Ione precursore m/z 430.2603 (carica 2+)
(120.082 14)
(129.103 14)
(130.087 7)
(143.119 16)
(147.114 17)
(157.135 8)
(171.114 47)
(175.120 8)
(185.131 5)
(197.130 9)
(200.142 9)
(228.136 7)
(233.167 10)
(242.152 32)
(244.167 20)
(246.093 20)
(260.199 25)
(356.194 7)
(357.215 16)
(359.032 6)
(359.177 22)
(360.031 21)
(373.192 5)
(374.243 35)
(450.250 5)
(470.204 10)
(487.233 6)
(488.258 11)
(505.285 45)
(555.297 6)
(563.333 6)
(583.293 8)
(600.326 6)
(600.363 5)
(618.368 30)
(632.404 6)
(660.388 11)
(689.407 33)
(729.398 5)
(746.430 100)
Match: LGALMNLK
Match confidence: near certain, 99%
Runners-up: none found
Mods: none
Explained intensity: 78%
Precursor neutral mass: 858.506 Da
Peak assignments: 746.43 -> y7 | 171.11 -> b2 | 505.29 -> y4 | 374.24 -> y3 | 689.41 -> y6 | 242.15 -> b3 | 618.37 -> y5 | 260.20 -> y2 | 359.18 -> LMN internal | 246.09 -> MN internal | 147.11 -> y1 | 143.12 -> a2 | 357.22 -> y3-NH3 | 129.10 -> y1-H2O | 488.26 -> y4-NH3 | 200.14 -> NL-CO internal | 583.29 -> b6-NH3 | 157.14 -> AL-CO internal | 130.09 -> y1-NH3 | 228.14 -> NL internal | 600.33 -> b6 | 373.19 -> GALM internal | 185.13 -> AL internal | 729.40 -> y7-NH3

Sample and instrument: Digestion was done with trypsin. Acquisition details: instrument Orbitrap Fusion Lumos, fragmentation HCD.